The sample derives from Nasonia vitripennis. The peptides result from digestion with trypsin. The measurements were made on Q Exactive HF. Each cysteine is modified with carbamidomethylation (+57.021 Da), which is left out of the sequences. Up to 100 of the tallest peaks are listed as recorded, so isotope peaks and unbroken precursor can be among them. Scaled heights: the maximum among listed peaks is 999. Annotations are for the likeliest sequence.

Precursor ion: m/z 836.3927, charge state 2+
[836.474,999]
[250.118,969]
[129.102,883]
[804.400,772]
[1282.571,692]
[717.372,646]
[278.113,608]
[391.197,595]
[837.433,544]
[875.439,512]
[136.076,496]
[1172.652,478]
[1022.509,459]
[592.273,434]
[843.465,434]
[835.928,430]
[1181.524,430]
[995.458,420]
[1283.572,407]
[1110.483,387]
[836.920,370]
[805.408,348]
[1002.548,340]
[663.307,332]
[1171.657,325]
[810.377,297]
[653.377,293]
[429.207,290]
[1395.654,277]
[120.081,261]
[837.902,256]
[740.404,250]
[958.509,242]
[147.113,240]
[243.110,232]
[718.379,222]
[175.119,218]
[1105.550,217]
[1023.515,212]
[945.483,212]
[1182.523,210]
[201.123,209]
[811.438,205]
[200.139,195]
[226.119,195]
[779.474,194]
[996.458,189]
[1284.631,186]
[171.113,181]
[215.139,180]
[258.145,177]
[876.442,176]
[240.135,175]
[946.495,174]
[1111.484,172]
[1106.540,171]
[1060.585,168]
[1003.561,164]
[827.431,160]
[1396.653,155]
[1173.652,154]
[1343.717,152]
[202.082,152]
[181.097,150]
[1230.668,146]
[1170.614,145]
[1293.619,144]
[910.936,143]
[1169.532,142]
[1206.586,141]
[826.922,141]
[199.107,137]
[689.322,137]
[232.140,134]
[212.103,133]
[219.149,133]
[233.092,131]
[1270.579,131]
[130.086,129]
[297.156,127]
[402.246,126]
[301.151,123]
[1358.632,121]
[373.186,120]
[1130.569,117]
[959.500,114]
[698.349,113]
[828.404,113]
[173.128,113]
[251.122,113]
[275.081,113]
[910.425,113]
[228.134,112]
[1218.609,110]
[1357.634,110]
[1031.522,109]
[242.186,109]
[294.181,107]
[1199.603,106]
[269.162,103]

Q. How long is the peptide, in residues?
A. Residue count: 17.

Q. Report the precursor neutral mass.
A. Neutral mass: 1670.771 Da; formula: (m/z − 1.00728) × 2.

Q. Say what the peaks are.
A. y(1) (175.119) | y(2) (232.140) | y(4) (402.246) | y(7) (717.372) | y(8) (804.400) | y(9) (875.439) | y(10) (1022.509) | y(11) (1169.532) | y(12) (1270.579) | y(13) (1357.634) | b(3) (202.082) | y(7)-CH4SO (653.377) | y(8)-CH4SO (740.404) | y(9)-CH4SO (811.438) | y(10)-CH4SO (958.509) | y(11)-CH4SO (1105.550) | y(12)-CH4SO (1206.586) | y(13)-CH4SO (1293.619) | b(4)-H2O (297.156) | F immonium (120.081) | y(7)+i (718.379) | y(8)+i (805.408) | y(9)+i (876.442) | y(10)+i (1023.515) | y(13)+i (1358.632)

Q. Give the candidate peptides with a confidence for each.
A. GGSLSTM(ox)FASPAM(ox)GLGR
Confidence: high, 99%

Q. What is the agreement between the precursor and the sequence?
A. From the calculated m/z, 836.3951, an error of -2.9 ppm follows.

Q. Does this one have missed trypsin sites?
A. There are none.